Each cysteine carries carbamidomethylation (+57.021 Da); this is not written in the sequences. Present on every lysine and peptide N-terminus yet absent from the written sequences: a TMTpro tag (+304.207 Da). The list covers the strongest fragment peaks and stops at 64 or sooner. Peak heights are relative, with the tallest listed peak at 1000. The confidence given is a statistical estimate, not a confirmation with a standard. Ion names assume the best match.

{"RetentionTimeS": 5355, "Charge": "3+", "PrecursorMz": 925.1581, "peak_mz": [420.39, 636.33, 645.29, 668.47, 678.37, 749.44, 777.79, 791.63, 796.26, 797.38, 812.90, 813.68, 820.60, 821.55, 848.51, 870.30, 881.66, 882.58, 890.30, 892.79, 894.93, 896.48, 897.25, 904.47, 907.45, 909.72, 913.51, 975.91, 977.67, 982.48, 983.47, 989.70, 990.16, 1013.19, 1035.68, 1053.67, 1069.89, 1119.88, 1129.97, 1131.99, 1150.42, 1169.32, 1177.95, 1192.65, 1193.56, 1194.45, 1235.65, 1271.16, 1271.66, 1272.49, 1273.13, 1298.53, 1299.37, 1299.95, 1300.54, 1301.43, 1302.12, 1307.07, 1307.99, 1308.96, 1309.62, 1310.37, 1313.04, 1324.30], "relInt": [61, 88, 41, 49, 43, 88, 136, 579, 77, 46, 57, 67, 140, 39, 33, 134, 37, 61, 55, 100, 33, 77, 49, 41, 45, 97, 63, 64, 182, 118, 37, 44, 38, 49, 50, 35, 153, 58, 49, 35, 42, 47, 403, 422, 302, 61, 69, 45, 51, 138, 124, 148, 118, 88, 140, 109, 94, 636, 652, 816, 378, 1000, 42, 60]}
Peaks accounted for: 668.47 = y5, 982.48 = y7, 1192.65 = y9, 812.90 = y10²⁺, 870.30 = y11²⁺, 977.67 = y13²⁺, 1013.19 = y14²⁺, 1069.89 = y15²⁺, 1177.95 = y17²⁺, 420.39 = b1, 636.33 = b3, 749.44 = b4, 820.60 = b5, 907.45 = b6, 1035.68 = b7, 791.63 = b9²⁺, 896.48 = b11²⁺, 989.70 = b12²⁺, 1053.67 = b13²⁺, 1271.66 = b16²⁺, 1300.54 = b17²⁺, 821.55 = b5 iso1, 983.47 = y7 iso1, 1193.56 = y9 iso1
Candidates:
1. DSELASQNKPLWQCYLGR, probability 0.99
Molecular formula: C110[13C]14H195N29[15N]4O36S; Precursor mass error: +0.4 ppm; Matched intensity: 36%; Backbone bonds with an ion: 13 of 17; Species: Mus musculus; Order not fixed by the main ion series: S2-E3, P10-L11, C14-L16

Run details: The sample derives from Mus musculus. Peptides were generated by digestion with trypsin. Acquisition: CID on Orbitrap Eclipse. Fragment m/z values are accurate only to about 0.5.